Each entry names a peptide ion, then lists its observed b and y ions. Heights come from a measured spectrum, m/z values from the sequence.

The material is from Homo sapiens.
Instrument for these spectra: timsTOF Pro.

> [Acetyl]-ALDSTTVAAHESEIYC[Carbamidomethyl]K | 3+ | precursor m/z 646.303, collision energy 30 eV
429.198 [20](b4) 470.207 [7](y3) 530.246 [19](b5)
568.756 [13](y9 2+) 604.274 [34](y10 2+) 631.293 [64](b6)
653.808 [38](y11 2+) 704.332 [53](y12 2+) 754.856 [22](y13 2+)
798.372 [20](y14 2+) 799.365 [37](y6) 855.886 [100](y15 2+)
912.428 [30](y16 2+) 1136.504 [3](y9) 1207.541 [10](y10)
1306.610 [24](y11)

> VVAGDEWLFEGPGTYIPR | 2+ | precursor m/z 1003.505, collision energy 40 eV
270.181 [8](b3) 272.172 [66](y2) 327.203 [15](b4)
385.256 [13](y3) 442.230 [14](b5) 548.319 [30](y4)
571.272 [36](b6) 649.367 [10](y5) 757.352 [40](b7)
803.441 [30](y7) 860.462 [100](y8) 870.436 [43](b8)
989.505 [46](y9) 1017.504 [25](b9) 1136.573 [28](y10)
1146.547 [15](b10) 1203.568 [10](b11) 1249.658 [10](y11)
1300.621 [6](b12) 1357.642 [9](b13) 1435.737 [10](y12)
1621.753 [4](b15)

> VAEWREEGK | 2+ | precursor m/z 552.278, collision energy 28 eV
771.378 [81](b6) 804.400 [100](y6) 900.421 [72](b7)
933.442 [74](y7) 957.442 [78](b8) 1004.480 [39](y8)

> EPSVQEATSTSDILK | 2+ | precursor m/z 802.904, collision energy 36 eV
260.197 [34](y2) 314.135 [30](b3) 373.281 [21](y3)
413.203 [56](b4) 488.308 [47](y4) 541.262 [44](b5)
575.340 [35](y5) 670.304 [18](b6) 676.388 [54](y6)
741.341 [28](b7) 763.420 [28](y7) 842.389 [45](b8)
864.467 [57](y8) 935.504 [59](y9) 1064.547 [100](y10)
1192.606 [50](y11) 1232.528 [36](b12) 1291.674 [24](y12)
1345.612 [24](b13) 1378.706 [24](y13)